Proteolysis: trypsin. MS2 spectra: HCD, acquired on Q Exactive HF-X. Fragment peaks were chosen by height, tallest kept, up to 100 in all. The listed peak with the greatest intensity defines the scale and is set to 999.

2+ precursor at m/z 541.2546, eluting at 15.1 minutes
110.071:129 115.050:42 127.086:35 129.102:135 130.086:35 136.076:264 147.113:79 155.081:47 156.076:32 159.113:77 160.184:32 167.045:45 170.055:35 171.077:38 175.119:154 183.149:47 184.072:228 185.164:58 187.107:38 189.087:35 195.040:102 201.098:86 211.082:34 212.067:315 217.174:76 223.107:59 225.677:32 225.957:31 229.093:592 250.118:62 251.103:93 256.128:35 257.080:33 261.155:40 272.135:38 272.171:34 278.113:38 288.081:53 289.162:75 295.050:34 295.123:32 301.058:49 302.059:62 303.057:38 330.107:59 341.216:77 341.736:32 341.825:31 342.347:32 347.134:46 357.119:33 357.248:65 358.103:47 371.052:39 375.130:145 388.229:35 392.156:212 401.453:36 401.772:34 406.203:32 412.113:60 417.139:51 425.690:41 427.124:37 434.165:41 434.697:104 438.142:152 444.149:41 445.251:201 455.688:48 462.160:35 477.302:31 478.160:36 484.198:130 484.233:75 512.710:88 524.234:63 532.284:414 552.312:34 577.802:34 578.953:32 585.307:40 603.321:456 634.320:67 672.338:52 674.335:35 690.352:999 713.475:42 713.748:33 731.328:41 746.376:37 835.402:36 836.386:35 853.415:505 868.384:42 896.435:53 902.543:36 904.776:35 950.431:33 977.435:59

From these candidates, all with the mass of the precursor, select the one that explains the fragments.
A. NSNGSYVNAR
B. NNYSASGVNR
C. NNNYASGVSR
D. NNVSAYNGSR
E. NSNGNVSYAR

B

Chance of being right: 0.99
Labelled peaks: 690.352 is y7; 229.093 is b2; 853.415 is y8; 603.321 is y6; 532.284 is y5; 212.067 is b2-NH3; 136.076 is immonium Y; 392.156 is b3; 445.251 is y4; 175.119 is y1; 375.130 is b3-NH3; 251.103 is internal-YS; 201.098 is a2; 484.233 is y9++; 289.162 is y2; 250.118 is internal-NY-CO; 223.107 is internal-YS-CO; 672.338 is y7-H2O; 585.307 is y6-H2O; 272.135 is y2-NH3; 278.113 is internal-NY; 835.402 is y8-H2O; 836.386 is y8-NH3; 388.229 is y3; 462.160 is b4-NH3; 211.082 is b2-H2O; 950.431 is y9-NH3